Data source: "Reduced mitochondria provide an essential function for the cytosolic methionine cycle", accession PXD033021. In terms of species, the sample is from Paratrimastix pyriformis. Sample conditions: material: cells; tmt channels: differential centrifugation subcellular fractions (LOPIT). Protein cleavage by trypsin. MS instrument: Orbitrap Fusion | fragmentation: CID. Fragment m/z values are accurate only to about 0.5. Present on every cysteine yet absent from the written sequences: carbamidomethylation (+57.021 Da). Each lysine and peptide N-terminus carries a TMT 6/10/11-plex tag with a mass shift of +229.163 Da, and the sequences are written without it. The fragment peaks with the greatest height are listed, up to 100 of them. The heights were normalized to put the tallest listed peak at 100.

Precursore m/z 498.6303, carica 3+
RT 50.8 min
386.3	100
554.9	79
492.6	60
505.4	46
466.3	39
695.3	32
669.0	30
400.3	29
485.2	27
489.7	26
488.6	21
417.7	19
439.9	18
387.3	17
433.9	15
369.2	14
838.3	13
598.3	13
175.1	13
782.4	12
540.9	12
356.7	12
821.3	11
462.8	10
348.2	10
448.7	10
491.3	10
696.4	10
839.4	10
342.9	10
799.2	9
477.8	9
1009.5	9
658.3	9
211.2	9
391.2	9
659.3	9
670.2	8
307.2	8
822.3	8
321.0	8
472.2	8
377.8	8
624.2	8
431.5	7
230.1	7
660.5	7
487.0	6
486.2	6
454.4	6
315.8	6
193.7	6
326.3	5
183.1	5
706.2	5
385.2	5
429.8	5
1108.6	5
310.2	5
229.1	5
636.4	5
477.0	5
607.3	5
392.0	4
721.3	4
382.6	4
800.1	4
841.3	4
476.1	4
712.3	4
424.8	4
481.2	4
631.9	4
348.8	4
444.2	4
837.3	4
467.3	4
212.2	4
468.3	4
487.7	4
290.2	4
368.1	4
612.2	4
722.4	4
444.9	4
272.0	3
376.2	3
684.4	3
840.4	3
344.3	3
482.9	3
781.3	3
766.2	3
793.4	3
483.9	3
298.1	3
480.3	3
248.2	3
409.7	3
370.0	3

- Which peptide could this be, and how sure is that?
  RPSAASPLVPGGR [99%]

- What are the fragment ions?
  175.1 y1; 272.0 y3-NH3; 348.2 y7++; 356.7 b5++; 368.1 y4-H2O; 369.2 y4-NH3; 370.0 y4-NH3 M+1; 386.3 b1 or y4; 391.2 b6-H2O++; 400.3 b6++; 439.9 b7-H2O++; 448.7 b7++; 462.8 y10++; 466.3 b2-NH3; 467.3 b2-NH3 M+1; 485.2 y5; 486.2 y5 M+1; 492.6 precursor-H2O+++; 505.4 b8++; 554.9 y12++ or b9++; 598.3 y6; 631.9 b11++; 695.3 y7; 696.4 y7 M+1; 712.3 b5; 782.4 y8; 1009.5 b8

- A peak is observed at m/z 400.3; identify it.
  mz=400.3; ion=b6++; description=the first 6 residues (RPSAAS), charge 2+

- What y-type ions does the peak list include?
  y1, y5, y6, y7, y8 and y10.